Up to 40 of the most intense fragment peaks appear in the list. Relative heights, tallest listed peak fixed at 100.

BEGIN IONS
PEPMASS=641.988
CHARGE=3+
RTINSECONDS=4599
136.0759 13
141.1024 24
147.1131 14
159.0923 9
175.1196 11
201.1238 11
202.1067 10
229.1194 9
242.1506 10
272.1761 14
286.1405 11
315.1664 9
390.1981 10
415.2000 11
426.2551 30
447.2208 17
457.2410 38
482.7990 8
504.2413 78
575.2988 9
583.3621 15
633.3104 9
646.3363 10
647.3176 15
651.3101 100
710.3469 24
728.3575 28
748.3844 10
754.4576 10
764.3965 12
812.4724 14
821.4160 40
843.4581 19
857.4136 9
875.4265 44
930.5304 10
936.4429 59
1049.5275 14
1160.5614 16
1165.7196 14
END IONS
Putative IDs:
1. KDAAAPSSFLDGLFGGGGEK (secure, 99%)
Modified residues: none
Cleavages seen: 12 of 19
Source protein: ZNF598/HEL2 PAH domain-containing protein (Esi_0638_0005, D7G5E7)
Precursor neutral mass: 1922.942 Da
Annotated peaks: y1 (147.1131), int(LD-CO) (201.1238), int(LD) (229.1194), int(LDG) (286.1405), b3 (315.1664), y4 (390.1981), y5 (447.2208), b5 (457.2410), y6 (504.2413), y7 (651.3101), b8-H2O (710.3469), b8 (728.3575), y8 (764.3965), y9 (821.4160), b9-H2O (857.4136), b9 (875.4265), y10 (936.4429), y11 (1049.5275), b12 (1160.5614)

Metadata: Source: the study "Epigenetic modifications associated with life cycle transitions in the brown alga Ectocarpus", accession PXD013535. Organism(s): Ectocarpus siliculosus. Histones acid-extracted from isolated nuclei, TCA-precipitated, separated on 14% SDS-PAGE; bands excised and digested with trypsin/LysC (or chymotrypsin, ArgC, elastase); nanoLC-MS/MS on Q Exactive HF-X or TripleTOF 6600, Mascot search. Experimental condition: strain: Ec32; material: histones from isolated nuclei; extract: acid-extracted histones, SDS-PAGE gel band, protease digest. Protease used: trypsin. Run on Q Exactive HF-X, fragmented with HCD.